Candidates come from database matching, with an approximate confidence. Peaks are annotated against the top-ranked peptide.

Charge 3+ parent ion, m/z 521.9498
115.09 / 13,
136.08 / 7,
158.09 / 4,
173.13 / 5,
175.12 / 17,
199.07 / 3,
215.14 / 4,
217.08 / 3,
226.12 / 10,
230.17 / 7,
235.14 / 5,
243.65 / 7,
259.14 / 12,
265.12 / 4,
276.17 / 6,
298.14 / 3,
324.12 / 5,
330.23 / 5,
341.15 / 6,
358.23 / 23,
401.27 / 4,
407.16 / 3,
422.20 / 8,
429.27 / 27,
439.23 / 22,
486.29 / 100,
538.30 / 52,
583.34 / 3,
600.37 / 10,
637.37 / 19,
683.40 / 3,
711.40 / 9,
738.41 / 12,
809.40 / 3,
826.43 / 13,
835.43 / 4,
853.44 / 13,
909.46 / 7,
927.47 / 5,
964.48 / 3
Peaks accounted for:
- 175.12: y1 +R
- 276.17: y2 +T
- 439.23: y3 +Y
- 538.30: y4 +V
- 637.37: y5 +V
- 738.41: y6 +T
- 853.44: y7 +D
- 358.23: b1 +(+229.16)-Q
- 429.27: b2 +A
- 486.29: b3 +G
- 583.34: b4 +P
- 711.40: b5 +Q
- 826.43: b6 +D
- 927.47: b7 +T
- 158.09: y1-NH3
- 259.14: y2-NH3
- 422.20: y3-NH3
- 835.43: y7-H2O
- 964.48: y8-NH3
- 809.40: b6-NH3
- 909.46: b7-H2O
- 330.23: a1
- 401.27: a2
- 683.40: a5
- 199.07: int. DT-H2O
- 217.08: int. DT
- 226.12: int. PQ
- 265.12: int. YT
- 341.15: int. PQD
- 136.08: immonium Y
- 230.17: tag ion
Proposed peptides:
* (+229.16)-QAGPQDTVVYTR - 99%
Molecular formula: C65[13C]4H111N18[15N]O22
Theoretical neutral mass: 1562.8256 Da
Intensity explained: 88%
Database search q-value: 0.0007
Taxon: Homo sapiens

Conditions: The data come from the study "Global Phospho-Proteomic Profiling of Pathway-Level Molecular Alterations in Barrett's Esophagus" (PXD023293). The analysed material came from Homo sapiens. Sample conditions: material: esophageal biopsy; multiplexed: Barrett's esophagus, paired adjacent normal and non-Barrett's control biopsies. Proteins were digested with trypsin. Instrument used: Q Exactive HF-X. Multiply charged fragments may be listed at their singly charged m/z, since the data were charge-deconvoluted.